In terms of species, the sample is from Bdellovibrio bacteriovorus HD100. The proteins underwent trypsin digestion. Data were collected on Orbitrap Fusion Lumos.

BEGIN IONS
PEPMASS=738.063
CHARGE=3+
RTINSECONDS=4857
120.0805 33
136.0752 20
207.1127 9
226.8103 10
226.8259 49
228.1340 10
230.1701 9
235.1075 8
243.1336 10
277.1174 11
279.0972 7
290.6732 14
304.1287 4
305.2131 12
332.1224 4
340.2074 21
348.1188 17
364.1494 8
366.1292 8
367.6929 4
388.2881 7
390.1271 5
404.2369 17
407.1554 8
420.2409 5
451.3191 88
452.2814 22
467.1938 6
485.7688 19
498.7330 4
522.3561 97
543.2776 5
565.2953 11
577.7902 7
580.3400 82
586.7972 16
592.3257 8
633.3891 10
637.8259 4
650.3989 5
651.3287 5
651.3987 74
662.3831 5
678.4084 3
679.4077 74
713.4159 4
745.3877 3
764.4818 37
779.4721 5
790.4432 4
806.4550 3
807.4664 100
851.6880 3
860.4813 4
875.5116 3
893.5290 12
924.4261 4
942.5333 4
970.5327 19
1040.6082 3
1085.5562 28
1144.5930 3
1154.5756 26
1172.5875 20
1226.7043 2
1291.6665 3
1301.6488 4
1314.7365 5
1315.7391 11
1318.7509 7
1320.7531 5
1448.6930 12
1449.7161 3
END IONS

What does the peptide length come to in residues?
Number of residues: 13.

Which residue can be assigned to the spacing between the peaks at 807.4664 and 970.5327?
The difference is 163.0663, which corresponds to tyrosine (Y), residue mass 163.0633.

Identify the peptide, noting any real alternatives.
(+304.21)-FQVQYDSFELEAK(+304.21)
Match probability: 99%
Other contenders: none

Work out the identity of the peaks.
y1: 451.3191
y2: 522.3561
y3: 651.3987
y4: 764.4818
y5: 893.5290
b1: 452.2814
b2: 580.3400
b3: 679.4077
b4: 807.4664
b5: 970.5327
b6: 1085.5562
b7: 1172.5875
b9: 1448.6930
y3-H2O: 633.3891
y5-H2O: 875.5116
b3-NH3: 662.3831
b4-NH3: 790.4432
b7-H2O: 1154.5756
b8-H2O: 1301.6488
a4: 779.4721
a5: 942.5333
a7: 1144.5930
int SF-CO: 207.1127
int QV: 228.1340
int SF: 235.1075
int EL: 243.1336
int FE: 277.1174
int YD: 279.0972
int YDS-H2O: 348.1188
int SFE: 364.1494
int YDS: 366.1292
int QYD: 407.1554
immonium F: 120.0805
immonium Y: 136.0752
tag ion: 305.2131

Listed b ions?
b1, b2, b3, b4, b5, b6, b7 and b9.

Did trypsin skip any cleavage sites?
None.